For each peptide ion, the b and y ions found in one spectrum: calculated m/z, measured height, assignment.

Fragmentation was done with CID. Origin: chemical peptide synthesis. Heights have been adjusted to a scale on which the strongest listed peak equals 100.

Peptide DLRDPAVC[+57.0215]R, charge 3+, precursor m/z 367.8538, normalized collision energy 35
  168.078 / 1 [y2^2]
  175.119 / 1 [y1]
  193.113 / 1 [b3^2]
  217.613 / 13 [y3^2]
  229.118 / 3 [b2]
  250.627 / 8 [b4^2]
  253.131 / 1 [y4^2]
  299.153 / 8 [b5^2]
  301.658 / 9 [y5^2]
  334.672 / 100 [b6^2]
  335.150 / 100 [y2]
  359.171 / 4 [y6^2]
  384.206 / 15 [b7^2]
  385.219 / 1 [b3]
  434.218 / 70 [y3]
  437.222 / 23 [y7^2]
  464.221 / 1 [b8^2]
  500.246 / 6 [b4]
  505.255 / 2 [y4]
  597.299 / 5 [b5]
  602.308 / 3 [y5]
  668.336 / 11 [b6]
  717.335 / 1 [y6]
  767.405 / 1 [b7]
  873.436 / 1 [y7]

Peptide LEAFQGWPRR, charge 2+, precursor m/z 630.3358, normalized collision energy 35
  175.119 / 1 [y1]
  243.134 / 8 [b2]
  314.171 / 5 [b3]
  331.220 / 2 [y2]
  336.190 / 1 [y5^2]
  400.220 / 2 [y6^2]
  428.273 / 7 [y3]
  461.239 / 2 [b4]
  473.754 / 3 [y7^2]
  509.272 / 100 [y8^2]
  543.280 / 1 [b9^2]
  573.794 / 3 [y9^2]
  589.298 / 2 [b5]
  614.352 / 4 [y4]
  646.320 / 1 [b6]
  671.374 / 5 [y5]
  799.432 / 2 [y6]
  832.399 / 3 [b7]
  929.452 / 6 [b8]
  946.501 / 2 [y7]
  1017.538 / 1 [y8]
  1085.553 / 13 [b9]
  1146.580 / 1 [y9]

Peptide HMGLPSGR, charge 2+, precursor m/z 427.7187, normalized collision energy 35
  175.119 / 8 [y1]
  220.110 / 1 [b4^2]
  232.140 / 3 [y2]
  265.158 / 1 [y5^2]
  269.107 / 54 [b2]
  312.152 / 1 [b6^2]
  319.172 / 1 [y3]
  326.128 / 12 [b3]
  340.663 / 2 [b7^2]
  359.189 / 1 [y7^2]
  416.225 / 31 [y4]
  439.212 / 14 [b4]
  529.309 / 6 [y5]
  536.265 / 1 [b5]
  586.331 / 100 [y6]
  623.297 / 2 [b6]
  680.318 / 6 [b7]
  717.371 / 40 [y7]

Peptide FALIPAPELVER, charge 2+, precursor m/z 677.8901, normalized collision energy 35
  219.113 / 4 [b2]
  304.162 / 1 [y2]
  332.197 / 22 [b3]
  371.708 / 1 [y6^2]
  403.230 / 1 [y3]
  407.227 / 1 [y7^2]
  445.281 / 24 [b4]
  455.753 / 4 [y8^2]
  512.295 / 2 [y9^2]
  516.314 / 1 [y4]
  542.334 / 1 [b5]
  568.837 / 1 [y10^2]
  604.356 / 1 [y11^2]
  613.371 / 1 [b6]
  645.357 / 1 [y5]
  710.424 / 1 [b7]
  742.409 / 2 [y6]
  813.446 / 1 [y7]
  839.466 / 1 [b8]
  910.499 / 100 [y8]
  952.550 / 1 [b9]
  1023.583 / 2 [y9]
  1051.619 / 1 [b10]
  1136.667 / 1 [y10]
  1180.661 / 1 [b11]
  1207.704 / 1 [y11]

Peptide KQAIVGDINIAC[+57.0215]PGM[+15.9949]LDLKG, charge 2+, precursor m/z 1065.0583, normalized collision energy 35
  317.218 / 8 [y3]
  328.198 / 1 [b3]
  432.245 / 4 [y4]
  441.282 / 8 [b4]
  539.257 / 1 [y10^2]
  540.350 / 19 [b5]
  545.329 / 6 [y5]
  562.327 / 1 [b11^2]
  597.372 / 6 [b6]
  642.342 / 1 [b12^2]
  692.365 / 3 [y6]
  709.363 / 1 [y13^2]
  712.399 / 39 [b7]
  719.380 / 1 [b14^2]
  749.386 / 6 [y7]
  795.387 / 2 [y15^2]
  825.483 / 27 [b8]
  844.921 / 3 [y16^2]
  846.439 / 100 [y8]
  849.439 / 3 [b16^2]
  901.463 / 3 [y17^2]
  939.526 / 17 [b9]
  963.495 / 8 [b18^2]
  1006.470 / 47 [y9]
  1027.542 / 18 [b19^2]
  1052.610 / 29 [b10]
  1077.507 / 33 [y10]
  1123.647 / 48 [b11]
  1190.591 / 13 [y11]
  1283.678 / 93 [b12]
  1304.634 / 31 [y12]
  1380.730 / 4 [b13]
  1417.718 / 39 [y13]
  1437.752 / 3 [b14]
  1532.745 / 7 [y14]
  1584.787 / 5 [b15]
  1589.766 / 40 [y15]
  1688.835 / 20 [y16]
  1697.871 / 5 [b16]
  1801.919 / 4 [y17]
  1812.898 / 21 [b17]
  1872.956 / 6 [y18]
  1925.982 / 4 [b18]

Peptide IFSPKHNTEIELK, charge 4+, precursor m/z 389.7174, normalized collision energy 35
  147.113 / 4 [y1]
  195.123 / 1 [y3^2]
  251.665 / 2 [y4^2]
  260.197 / 20 [y2]
  261.160 / 11 [b2]
  275.485 / 2 [b7^3]
  287.173 / 1 [b5^2]
  309.168 / 12 [b8^3]
  316.187 / 1 [y5^2]
  348.192 / 2 [b3]
  352.182 / 16 [b9^3]
  355.703 / 2 [b6^2]
  366.711 / 5 [y6^2]
  371.208 / 24 [y9^3]
  389.239 / 1 [y3]
  389.877 / 1 [b10^3]
  403.559 / 3 [y10^3]
  412.724 / 3 [b7^2]
  423.732 / 6 [y7^2]
  432.570 / 9 [y11^3]
  432.891 / 24 [b11^3]
  445.245 / 8 [b4]
  463.248 / 6 [b8^2]
  481.593 / 100 [y12^3]
  492.261 / 5 [y8^2]
  502.324 / 16 [y4]
  527.769 / 14 [b9^2]
  556.309 / 1 [y9^2]
  573.340 / 1 [b5]
  584.311 / 7 [b10^2]
  604.835 / 9 [y10^2]
  631.366 / 7 [y5]
  648.833 / 7 [b11^2]
  705.375 / 1 [b12^2]
  710.398 / 1 [b6]
  732.414 / 1 [y6]
  846.457 / 1 [y7]
  925.489 / 1 [b8]
  983.516 / 1 [y8]
  1054.532 / 1 [b9]